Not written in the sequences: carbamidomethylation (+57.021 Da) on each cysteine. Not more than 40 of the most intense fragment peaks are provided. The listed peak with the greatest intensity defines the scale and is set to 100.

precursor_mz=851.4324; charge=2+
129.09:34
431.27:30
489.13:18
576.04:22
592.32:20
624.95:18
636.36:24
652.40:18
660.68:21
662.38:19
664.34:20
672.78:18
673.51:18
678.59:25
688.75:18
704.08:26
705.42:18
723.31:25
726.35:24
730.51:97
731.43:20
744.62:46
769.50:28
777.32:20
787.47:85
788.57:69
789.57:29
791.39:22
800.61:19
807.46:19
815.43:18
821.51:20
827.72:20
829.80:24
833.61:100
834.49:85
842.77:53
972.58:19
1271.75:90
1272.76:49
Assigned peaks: 129.09 y1-H2O | 431.27 b5 | 636.36 y11^2 | 726.35 b8-H2O | 730.51 y6 | 731.43 y6 iso1 | 744.62 b8 | 829.80 y7 | 842.77 prec-H2O^2 | 972.58 b10 | 1271.75 y11 | 1272.76 y11 iso1
Leading candidate: GKGSTPESEVPGSWRK
Confidence: 85%
Close rivals: n/a
Backbone bonds with an ion: 4 of 15
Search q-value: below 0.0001

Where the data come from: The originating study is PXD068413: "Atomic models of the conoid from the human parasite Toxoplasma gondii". The sample material stems from Toxoplasma gondii. The protease used was trypsin. The instrument was Orbitrap Eclipse. MS2 resolution: low (0.5 m/z tolerance).